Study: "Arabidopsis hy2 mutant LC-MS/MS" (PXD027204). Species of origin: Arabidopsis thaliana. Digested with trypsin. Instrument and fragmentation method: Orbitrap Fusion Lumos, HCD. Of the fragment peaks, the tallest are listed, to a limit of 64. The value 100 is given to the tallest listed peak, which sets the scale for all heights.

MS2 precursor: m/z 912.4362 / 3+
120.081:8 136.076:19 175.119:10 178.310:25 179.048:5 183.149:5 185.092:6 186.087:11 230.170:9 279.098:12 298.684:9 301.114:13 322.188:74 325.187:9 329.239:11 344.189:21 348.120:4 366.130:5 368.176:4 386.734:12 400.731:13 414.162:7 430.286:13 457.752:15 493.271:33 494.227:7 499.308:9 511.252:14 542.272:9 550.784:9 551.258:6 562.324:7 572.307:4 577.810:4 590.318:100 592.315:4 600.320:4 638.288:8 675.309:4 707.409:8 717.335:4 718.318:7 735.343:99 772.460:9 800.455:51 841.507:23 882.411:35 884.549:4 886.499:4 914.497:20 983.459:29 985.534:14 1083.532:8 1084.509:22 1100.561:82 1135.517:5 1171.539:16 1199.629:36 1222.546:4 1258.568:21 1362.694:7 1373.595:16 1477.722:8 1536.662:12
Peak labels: 120.08 immonium F, 136.08 immonium Y, 175.12 y1, 185.09 int(PS), 186.09 int(NA), 230.17 whole tag, 279.10 int(YD), 301.11 int(NAD), 322.19 y2, 325.19 int(PLN), 329.24 b1, 348.12 int(YDS-H2O), 366.13 int(YDS), 368.18 y7^2+, 414.16 int(PSGGD), 430.29 b2, 511.25 int(PLNAD), 551.26 y5, 562.32 a3, 572.31 b3-H2O, 590.32 b3, 638.29 y6, 717.34 y7-H2O, 718.32 y7-NH3, 735.34 y7, 772.46 a5, 800.46 b5, 882.41 y8, 886.50 a6, 914.50 b6, 983.46 y9, 985.53 b7, 1083.53 b8-NH3, 1084.51 y10, 1100.56 b8, 1171.54 y11, 1199.63 b9, 1258.57 y12, 1362.69 b10, 1373.60 y13, 1477.72 b11, 1536.66 y14
Peptide call: [TMT6plex]-VTC[Carbamidomethyl]PLNADVYDSSTTFPSGGDFR
Estimated confidence: 99%
PTMs: a TMT 6/10/11-plex tag on the N-terminus and carbamidomethylation on C3
Molecular formula: C116[13C]4H180N29[15N]O41S
Intensity explained: 79%
Bonds covered: 19 of 22
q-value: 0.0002
Order taken from the database: P4-L5, G19-D21